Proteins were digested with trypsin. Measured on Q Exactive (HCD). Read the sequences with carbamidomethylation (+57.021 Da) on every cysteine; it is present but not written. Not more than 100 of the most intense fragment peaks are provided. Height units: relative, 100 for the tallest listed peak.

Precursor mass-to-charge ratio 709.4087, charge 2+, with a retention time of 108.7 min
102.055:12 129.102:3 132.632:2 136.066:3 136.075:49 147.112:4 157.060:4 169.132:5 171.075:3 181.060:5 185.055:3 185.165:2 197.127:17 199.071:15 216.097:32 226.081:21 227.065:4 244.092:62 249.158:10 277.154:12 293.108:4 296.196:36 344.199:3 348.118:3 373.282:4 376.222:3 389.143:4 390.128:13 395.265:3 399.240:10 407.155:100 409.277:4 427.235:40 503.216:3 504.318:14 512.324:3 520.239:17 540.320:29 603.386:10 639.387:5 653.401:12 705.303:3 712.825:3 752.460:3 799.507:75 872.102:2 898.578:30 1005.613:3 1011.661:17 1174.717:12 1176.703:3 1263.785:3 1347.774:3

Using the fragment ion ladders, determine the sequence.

Neutral precursor mass: 1416.803 Da, from m/z 709.4087 at charge 2+.

Series: y; read from: C-terminus; start: water plus a proton (19.018):
y1 147.112: +128.094 = K
y3 373.282: +226.170 = a gap consistent with L/I + L/I
y4 504.318: +131.036 = M
y5 603.386: +99.068 = V
y7 799.507: +196.121 = a gap, perhaps P + V
y8 898.578: +99.071 = V
y9 1011.661: +113.083 = L/I
y10 1174.717: +163.056 = Y
Last y ion to whole peptide (MH+): 243.09 = a gap, perhaps D + Q, or E + N, or G + W

Beginning at a proton (1.007), read the b ions from the N-terminus:
b2 244.092: +243.085 = a gap, perhaps D + Q, or E + N, or G + W
b3 407.155: +163.063 = Y
b4 520.239: +113.084 = L/I

Reading, N- to C-terminus: [gap 243.085]YLV[gap 196.121]VM[gap 226.170]K (unresolved stretches are given as masses). Each L may be isoleucine.

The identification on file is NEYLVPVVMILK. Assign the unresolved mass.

Gap 243.085 -> NE (243.086)
Gap 196.121 -> PV (196.121)
Gap 226.170 -> IL (226.168)
Its calculated mass is 1416.805 Da, and the precursor gives 1416.803.

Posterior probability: 0.99
Peak assignments:
147.112 y(1)
373.282 y(3)
504.318 y(4)
603.386 y(5)
799.507 y(7)
898.578 y(8)
1011.661 y(9)
1174.717 y(10)
244.092 b(2)
407.155 b(3)
520.239 b(4)
129.102 y(1)-H2O
226.081 b(2)-H2O
227.065 b(2)-NH3
389.143 b(3)-H2O
390.128 b(3)-NH3
503.216 b(4)-NH3
216.097 a(2)
169.132 internal-VP-CO
197.127 internal-VP
249.158 internal-YL-CO
277.154 internal-YL
296.196 internal-VPV
344.199 internal-VMI
376.222 internal-YLV
395.265 internal-VPVV
409.277 internal-LVPV
427.235 internal-PVVM
540.320 internal-PVVMI
653.401 internal-PVVMIL
102.055 E immonium
136.075 Y immonium